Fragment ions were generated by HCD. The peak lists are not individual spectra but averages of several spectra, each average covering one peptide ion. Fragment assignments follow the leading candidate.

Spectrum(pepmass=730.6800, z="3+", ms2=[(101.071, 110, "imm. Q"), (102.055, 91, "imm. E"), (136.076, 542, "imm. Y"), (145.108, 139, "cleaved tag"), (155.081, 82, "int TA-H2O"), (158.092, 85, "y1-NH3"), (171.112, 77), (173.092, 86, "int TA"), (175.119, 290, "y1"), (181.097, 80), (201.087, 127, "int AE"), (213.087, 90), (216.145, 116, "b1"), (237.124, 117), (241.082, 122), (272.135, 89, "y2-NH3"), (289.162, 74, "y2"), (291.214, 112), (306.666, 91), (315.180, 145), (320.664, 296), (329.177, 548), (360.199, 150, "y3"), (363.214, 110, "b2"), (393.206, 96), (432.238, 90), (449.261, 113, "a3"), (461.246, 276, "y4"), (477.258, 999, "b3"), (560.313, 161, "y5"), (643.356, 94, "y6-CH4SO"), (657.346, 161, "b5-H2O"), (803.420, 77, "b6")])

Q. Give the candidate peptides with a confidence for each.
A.
* (+144.10)-AFNPTQAEETYSM(+15.99)VTANR: 99%

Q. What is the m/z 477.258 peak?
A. For m/z 477.258, the assignment is b3: the first 3 residues (AFN), charge 1+.

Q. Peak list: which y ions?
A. y1, y2, y3, y4 and y5.

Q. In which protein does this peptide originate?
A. Photosystem II D2 protein (psbD, P56761), residues 235 to 252.

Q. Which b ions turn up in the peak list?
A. b1, b2, b3 and b6.